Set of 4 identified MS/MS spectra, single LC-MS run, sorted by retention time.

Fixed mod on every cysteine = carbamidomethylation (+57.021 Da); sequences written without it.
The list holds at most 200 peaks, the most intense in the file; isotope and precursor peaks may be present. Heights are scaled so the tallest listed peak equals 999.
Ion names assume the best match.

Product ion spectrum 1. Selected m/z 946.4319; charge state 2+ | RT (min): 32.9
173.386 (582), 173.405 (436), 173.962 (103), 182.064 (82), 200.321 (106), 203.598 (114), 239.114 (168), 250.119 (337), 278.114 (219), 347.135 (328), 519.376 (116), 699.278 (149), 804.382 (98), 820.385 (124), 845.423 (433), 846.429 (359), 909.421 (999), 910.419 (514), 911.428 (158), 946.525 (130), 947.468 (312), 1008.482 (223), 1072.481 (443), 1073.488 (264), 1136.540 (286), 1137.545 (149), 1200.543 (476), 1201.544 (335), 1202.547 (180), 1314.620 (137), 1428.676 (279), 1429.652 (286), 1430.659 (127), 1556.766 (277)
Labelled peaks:
| m/z | ion |
|---|---|
| 699.278 | y6 |
| 909.421 | y8 |
| 1072.481 | y9 |
| 1200.543 | y11 |
| 278.114 | b2 |
| 820.385 | b8 |
| 845.423 | y8-CH4SO |
| 1008.482 | y9-CH4SO |
| 1136.540 | y11-CH4SO |
| 347.135 | b3-H2O |
| 250.119 | a2 |
| 846.429 | y8-CH4SO M+1 |
| 910.419 | y8 M+1 |
| 911.428 | y8 M+2 |
| 1073.488 | y9 M+1 |
| 1137.545 | y11-CH4SO M+1 |
| 1201.544 | y11 M+1 |
| 1202.547 | y11 M+2 |
Ranked matches:
#1 NYSVDLGAYPLGSCTM(+15.99)K 90%
Molecular formula: C81H126N20O28S2
Cleavages seen: 5 of 16
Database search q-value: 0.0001
Protein's organism: Ferrimicrobium acidiphilum
Observed mass: 1890.849 Da

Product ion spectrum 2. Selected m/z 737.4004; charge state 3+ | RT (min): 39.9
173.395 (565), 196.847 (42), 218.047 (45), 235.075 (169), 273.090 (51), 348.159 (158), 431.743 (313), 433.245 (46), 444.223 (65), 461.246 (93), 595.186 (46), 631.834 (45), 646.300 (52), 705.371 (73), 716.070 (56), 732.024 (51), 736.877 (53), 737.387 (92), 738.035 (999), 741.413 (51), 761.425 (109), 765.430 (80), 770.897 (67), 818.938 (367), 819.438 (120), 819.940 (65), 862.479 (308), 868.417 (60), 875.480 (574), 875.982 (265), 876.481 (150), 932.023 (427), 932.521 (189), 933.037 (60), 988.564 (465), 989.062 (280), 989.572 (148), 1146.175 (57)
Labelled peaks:
| m/z | ion |
|---|---|
| 444.223 | y4 |
| 761.425 | y14++ |
| 818.938 | y15++ |
| 875.480 | y16++ |
| 932.023 | y17++ |
| 988.564 | y18++ |
| 235.075 | b2 |
| 348.159 | b3 |
| 461.246 | b4 |
| 433.245 | a4 |
| 716.070 | precursor-CH4SO+++ |
| 819.438 | y15++ M+1 |
| 819.940 | y15++ M+2 |
| 875.982 | y16++ M+1 |
| 876.481 | y16++ M+2 |
| 932.521 | y17++ M+1 |
| 989.062 | y18++ M+1 |
| 989.572 | y18++ M+2 |
Ranked matches:
#1 SM(+15.99)LLIDEADRPVLALLPGDR 90%
Molecular formula: C96H164N26O31S
Cleavages seen: 6 of 19
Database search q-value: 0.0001
Protein's organism: Ferrimicrobium acidiphilum
Observed mass: 2209.179 Da

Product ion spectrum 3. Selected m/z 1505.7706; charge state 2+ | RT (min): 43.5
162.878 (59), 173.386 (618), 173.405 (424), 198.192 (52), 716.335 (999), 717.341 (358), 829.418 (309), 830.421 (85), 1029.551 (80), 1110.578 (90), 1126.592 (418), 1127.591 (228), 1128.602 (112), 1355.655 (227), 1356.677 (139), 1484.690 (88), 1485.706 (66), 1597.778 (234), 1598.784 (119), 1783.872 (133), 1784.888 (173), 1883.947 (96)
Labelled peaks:
| m/z | ion |
|---|---|
| 716.335 | y7 |
| 829.418 | y8 |
| 1029.551 | y10 |
| 1126.592 | y11 |
| 1355.655 | y14 |
| 1484.690 | y15 |
| 1597.778 | y16 |
| 1783.872 | y18 |
| 1110.578 | b12-H2O |
| 717.341 | y7 M+1 |
| 830.421 | y8 M+1 |
| 1127.591 | y11 M+1 |
| 1128.602 | y11 M+2 |
| 1485.706 | y15 M+1 |
| 1598.784 | y16 M+1 |
| 1784.888 | y18 M+1 |
Ranked matches:
#1 AVGIDLGTTNSVVSVLEGGDPTVIPNSEGGR 90%
Molecular formula: C127H212N36O48
Cleavages seen: 8 of 30
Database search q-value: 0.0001
Protein's organism: Ferrimicrobium acidiphilum
Observed mass: 3009.527 Da

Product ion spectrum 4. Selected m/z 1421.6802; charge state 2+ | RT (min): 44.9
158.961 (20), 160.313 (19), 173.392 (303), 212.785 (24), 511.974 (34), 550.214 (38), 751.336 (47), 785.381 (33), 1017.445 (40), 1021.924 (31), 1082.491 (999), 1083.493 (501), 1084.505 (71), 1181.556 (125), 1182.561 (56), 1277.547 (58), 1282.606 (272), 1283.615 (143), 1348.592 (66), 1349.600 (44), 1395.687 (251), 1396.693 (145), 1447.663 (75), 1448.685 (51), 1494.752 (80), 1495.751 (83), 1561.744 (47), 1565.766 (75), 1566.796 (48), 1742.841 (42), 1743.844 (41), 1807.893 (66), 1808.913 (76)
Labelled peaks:
| m/z | ion |
|---|---|
| 751.336 | y6 |
| 1082.491 | y9 |
| 1181.556 | y10 |
| 1282.606 | y11 |
| 1395.687 | y12 |
| 1494.752 | y13 |
| 1807.893 | y16 |
| 550.214 | b5 |
| 1277.547 | b12 |
| 1348.592 | b13 |
| 1447.663 | b14 |
| 1017.445 | b10-H2O |
| 1742.841 | b17-H2O |
| 1083.493 | y9 M+1 |
| 1084.505 | y9 M+2 |
| 1182.561 | y10 M+1 |
| 1283.615 | y11 M+1 |
| 1349.600 | b13 M+1 |
| 1396.693 | y12 M+1 |
| 1495.751 | y13 M+1 |
| 1743.844 | b17-H2O M+1 |
Ranked matches:
#1 DAEAYLGDTVNQAVITVPAYFDDAQR 90%
Molecular formula: C125H188N32O44
Cleavages seen: 9 of 25
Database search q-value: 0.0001
Protein's organism: Ferrimicrobium acidiphilum
Observed mass: 2841.346 Da

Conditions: Material from Ferrimicrobium acidiphilum DSM 19497 was analysed. The sample: run type: fraction series; strain: DSM 19497; material: cells; fraction: basic reverse phase fraction 11. Cleavage enzyme: trypsin. Spectra were acquired by HCD fragmentation; the instrument was Orbitrap Fusion.